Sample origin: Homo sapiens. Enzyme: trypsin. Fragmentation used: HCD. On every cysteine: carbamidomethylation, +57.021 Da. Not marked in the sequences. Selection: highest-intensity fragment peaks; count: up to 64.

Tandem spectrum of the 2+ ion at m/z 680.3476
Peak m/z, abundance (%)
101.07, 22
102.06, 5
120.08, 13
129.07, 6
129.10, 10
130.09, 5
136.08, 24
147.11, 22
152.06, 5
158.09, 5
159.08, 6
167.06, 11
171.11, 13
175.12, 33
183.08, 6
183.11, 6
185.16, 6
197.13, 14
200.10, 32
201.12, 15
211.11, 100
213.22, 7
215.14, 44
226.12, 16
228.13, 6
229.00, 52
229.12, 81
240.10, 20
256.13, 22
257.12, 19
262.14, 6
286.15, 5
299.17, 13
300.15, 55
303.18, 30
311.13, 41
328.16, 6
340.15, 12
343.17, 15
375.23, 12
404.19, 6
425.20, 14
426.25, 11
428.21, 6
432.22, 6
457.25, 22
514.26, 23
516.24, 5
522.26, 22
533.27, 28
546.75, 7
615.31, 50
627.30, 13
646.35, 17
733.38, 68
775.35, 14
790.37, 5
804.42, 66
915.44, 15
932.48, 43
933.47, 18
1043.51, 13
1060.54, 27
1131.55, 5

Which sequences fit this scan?
(ac)-SVAQQASLTEQR - firm

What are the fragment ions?
101.07  Q immonium
102.06  a1
158.09  y1-NH3
159.08  internal-AS
171.11  internal-VA
175.12  y1
197.13  internal-LT-H2O
200.10  internal-AQ
201.12  a2
211.11  b2-H2O
215.14  internal-LT
229.12  b2
257.12  internal-QQ
286.15  y2-NH3
299.17  internal-VAQ
300.15  b3
303.18  y2
328.16  internal-AQQ
428.21  b4
432.22  y3
516.24  y4-NH3
522.26  y9-NH3^2+
533.27  y4
627.30  b6
646.35  y5
733.38  y6
804.42  y7
915.44  y8-NH3
932.48  y8
1043.51  y9-NH3
1060.54  y9

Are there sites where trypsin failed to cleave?
No.

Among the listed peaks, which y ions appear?
y1, y2, y3, y4, y5, y6, y7, y8 and y9.